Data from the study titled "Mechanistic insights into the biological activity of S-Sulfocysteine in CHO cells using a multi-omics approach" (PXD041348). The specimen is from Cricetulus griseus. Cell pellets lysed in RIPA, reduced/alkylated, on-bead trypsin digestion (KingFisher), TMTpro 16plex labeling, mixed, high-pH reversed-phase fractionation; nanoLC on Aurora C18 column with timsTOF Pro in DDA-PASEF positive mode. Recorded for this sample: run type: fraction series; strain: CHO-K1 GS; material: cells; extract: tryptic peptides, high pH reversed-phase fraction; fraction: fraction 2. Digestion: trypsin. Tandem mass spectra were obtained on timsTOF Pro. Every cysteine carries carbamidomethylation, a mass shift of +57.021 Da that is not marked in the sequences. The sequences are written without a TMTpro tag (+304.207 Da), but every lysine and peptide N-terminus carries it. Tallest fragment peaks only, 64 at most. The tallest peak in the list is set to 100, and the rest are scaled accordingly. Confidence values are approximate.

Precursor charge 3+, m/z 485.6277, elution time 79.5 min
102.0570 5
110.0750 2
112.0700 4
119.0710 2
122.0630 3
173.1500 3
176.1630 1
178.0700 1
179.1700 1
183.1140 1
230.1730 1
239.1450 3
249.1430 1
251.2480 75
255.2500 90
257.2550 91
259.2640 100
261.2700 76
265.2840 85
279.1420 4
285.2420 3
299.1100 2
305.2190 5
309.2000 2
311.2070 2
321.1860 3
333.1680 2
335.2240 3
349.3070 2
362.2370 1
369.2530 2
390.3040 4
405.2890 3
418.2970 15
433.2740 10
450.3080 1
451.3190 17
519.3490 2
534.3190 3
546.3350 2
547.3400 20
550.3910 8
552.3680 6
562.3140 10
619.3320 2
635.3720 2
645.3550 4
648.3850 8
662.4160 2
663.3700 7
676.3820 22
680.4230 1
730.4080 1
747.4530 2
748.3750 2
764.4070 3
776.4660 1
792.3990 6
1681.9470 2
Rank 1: LEEVQTK (0.90)
Modified residues: only the fixed ones
Elemental formula: C52[13C]14H113N11[15N]4O20
Calculated monoisotopic mass: 1453.8637 Da
Error: -1.7 ppm
Cleavages seen: 6 of 6
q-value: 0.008
Neutral mass: 1453.861 Da
Order not shown by the fragments: none
Marked peaks:
m/z 390.3040: a1
m/z 418.2970: b1
m/z 451.3190: y1
m/z 519.3490: a2
m/z 547.3400: b2
m/z 552.3680: y2
m/z 648.3850: a3
m/z 662.4160: y3-H2O
m/z 676.3820: b3
m/z 680.4230: y3